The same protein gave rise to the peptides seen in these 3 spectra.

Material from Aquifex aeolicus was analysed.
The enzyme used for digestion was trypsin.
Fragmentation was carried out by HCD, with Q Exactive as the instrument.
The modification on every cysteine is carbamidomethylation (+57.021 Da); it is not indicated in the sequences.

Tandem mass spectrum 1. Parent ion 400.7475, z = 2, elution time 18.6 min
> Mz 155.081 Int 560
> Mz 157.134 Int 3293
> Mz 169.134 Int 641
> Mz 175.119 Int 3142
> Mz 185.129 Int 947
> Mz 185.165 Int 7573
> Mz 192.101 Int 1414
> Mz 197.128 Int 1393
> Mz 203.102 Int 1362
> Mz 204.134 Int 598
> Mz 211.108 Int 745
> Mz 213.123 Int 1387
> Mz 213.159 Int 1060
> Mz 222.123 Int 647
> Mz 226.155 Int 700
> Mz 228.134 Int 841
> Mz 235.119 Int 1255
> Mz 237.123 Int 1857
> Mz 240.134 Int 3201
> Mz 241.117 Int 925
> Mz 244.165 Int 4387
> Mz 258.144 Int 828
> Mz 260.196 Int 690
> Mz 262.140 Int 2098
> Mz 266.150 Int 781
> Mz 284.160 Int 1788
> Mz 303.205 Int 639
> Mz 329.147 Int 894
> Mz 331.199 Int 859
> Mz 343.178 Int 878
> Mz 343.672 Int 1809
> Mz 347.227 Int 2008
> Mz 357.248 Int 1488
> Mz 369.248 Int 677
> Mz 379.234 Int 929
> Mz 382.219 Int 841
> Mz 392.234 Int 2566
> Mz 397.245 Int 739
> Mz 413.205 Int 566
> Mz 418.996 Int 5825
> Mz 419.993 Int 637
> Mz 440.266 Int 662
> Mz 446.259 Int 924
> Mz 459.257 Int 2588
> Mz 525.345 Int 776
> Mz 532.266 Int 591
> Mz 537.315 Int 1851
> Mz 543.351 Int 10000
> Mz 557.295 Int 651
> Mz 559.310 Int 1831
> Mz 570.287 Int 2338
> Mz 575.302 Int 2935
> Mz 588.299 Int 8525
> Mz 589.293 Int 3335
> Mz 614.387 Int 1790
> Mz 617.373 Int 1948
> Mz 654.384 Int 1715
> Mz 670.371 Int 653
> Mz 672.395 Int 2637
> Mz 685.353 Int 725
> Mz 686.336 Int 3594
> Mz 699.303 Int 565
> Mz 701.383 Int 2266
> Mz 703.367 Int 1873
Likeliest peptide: KEPVSIK
Posterior probability: 0.90
Could also be: none found
Explained peaks: 240.134: b_2-H2O, 241.117: b_2-NH3, 258.144: b_2, 260.196: y_2, 266.150: internal PVS-H2O, 284.160: internal PVS, 347.227: y_3, 392.234: precursor-NH3++, 397.245: internal PVSI, 413.205: internal EPVS, 525.345: y_5-H2O, 543.351: y_5, 654.384: b_6, 672.395: y_6

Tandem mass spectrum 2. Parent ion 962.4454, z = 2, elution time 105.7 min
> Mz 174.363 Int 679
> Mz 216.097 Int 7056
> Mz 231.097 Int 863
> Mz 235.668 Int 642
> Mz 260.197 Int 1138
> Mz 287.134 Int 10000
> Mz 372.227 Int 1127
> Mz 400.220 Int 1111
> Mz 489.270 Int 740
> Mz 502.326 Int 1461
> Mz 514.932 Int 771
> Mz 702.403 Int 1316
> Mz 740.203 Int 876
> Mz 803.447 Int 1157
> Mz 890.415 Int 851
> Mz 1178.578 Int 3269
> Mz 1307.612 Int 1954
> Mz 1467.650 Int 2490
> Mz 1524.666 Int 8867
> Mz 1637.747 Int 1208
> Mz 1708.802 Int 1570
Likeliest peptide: SQAIGCESCQTAEELLK
Posterior probability: 0.99
Could also be: none found
Explained peaks: 216.097: b_2, 260.197: y_2, 287.134: b_3, 372.227: a_4, 400.220: b_4, 502.326: y_4, 702.403: y_6, 803.447: y_7, 1178.578: y_10, 1307.612: y_11, 1467.650: y_12, 1524.666: y_13, 1637.747: y_14, 1708.802: y_15

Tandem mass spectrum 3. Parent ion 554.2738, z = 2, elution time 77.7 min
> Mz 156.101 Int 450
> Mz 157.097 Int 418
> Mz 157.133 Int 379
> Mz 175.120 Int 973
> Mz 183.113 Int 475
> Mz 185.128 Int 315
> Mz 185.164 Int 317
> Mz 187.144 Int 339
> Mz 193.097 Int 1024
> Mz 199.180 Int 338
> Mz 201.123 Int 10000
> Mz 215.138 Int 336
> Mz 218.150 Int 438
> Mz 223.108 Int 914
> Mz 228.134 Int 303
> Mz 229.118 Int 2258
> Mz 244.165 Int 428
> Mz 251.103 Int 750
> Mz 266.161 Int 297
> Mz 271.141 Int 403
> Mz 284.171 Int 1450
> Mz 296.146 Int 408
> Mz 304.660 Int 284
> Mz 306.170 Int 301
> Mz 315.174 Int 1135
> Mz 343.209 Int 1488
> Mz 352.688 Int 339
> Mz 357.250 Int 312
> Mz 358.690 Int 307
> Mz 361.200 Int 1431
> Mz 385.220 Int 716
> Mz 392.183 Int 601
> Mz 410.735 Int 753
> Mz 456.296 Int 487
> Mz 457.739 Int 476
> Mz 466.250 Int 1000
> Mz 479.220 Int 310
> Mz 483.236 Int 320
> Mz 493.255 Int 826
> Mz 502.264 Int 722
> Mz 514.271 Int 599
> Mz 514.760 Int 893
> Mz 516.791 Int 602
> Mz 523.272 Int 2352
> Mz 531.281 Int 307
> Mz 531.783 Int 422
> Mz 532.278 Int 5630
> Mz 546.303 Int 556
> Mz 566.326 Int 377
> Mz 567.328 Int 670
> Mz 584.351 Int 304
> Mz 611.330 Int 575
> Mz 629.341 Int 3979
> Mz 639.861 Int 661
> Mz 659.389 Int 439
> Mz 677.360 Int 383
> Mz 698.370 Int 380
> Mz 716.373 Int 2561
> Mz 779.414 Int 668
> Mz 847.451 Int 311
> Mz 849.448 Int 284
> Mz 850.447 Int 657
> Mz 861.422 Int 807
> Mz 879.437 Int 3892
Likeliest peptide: DIYSPFTHK
Posterior probability: 0.90
Could also be: none found
Explained peaks: 201.123: a_2, 223.108: internal YS-CO, 229.118: b_2, 251.103: internal YS, 266.161: y_2-H2O, 284.171: y_2, 306.170: y_5-H2O++, 315.174: y_5++, 358.690: y_6++, 385.220: y_3, 392.183: b_3, 483.236: internal PFTH, 611.330: y_5-H2O, 629.341: y_5, 716.373: y_6, 861.422: y_7-H2O, 879.437: y_7

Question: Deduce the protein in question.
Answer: Glutaredoxin-like protein (gua, O66753).

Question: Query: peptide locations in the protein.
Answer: KEPVSIK (20-26), SQAIGCESCQTAEELLK (29-45), DIYSPFTHK (63-71).

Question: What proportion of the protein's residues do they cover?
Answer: 14% (33 of 229 residues).